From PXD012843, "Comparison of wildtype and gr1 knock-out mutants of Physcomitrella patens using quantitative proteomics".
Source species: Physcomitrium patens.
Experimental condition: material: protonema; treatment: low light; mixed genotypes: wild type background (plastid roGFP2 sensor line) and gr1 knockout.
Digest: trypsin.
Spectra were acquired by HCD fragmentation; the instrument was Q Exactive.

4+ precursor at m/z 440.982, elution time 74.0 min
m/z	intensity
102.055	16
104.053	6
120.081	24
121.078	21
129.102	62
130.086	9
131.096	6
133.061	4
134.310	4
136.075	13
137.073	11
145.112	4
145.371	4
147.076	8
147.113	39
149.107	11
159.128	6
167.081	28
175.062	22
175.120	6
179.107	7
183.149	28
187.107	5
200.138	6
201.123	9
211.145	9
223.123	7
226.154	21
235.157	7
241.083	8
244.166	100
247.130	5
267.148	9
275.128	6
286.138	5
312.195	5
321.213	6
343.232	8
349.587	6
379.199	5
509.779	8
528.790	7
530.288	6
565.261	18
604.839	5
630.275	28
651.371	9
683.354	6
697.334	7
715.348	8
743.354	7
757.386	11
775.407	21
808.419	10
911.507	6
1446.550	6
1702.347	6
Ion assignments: 102.055: imm. E; 129.102: y(1)-H2O+; 130.086: y(1)-NH3+; 136.075: imm. Y; 147.113: y(1)+; 200.138: b(2)+; 226.154: y(2)-H2O+; 244.166: y(2)+; 286.138: int(GDL); 509.779: y(9)++; 630.275: b(6)+; 743.354: b(7)+; 808.419: y(7)+
Possible identities:
#1 AKEEGDLPLTGYKDPK (fairly high)
Molecular formula: C78H125N19O27
Theoretical neutral mass: 1759.8992 Da
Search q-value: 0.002
From protein: 6-phosphogluconate dehydrogenase, decarboxylating (LOC112286472, A9SWZ7)
Position in protein: 54-69
Observed mass: 1759.899 Da
Residues whose order the peaks leave open: A1-K2, E3-D6, P8-L9, T10-D14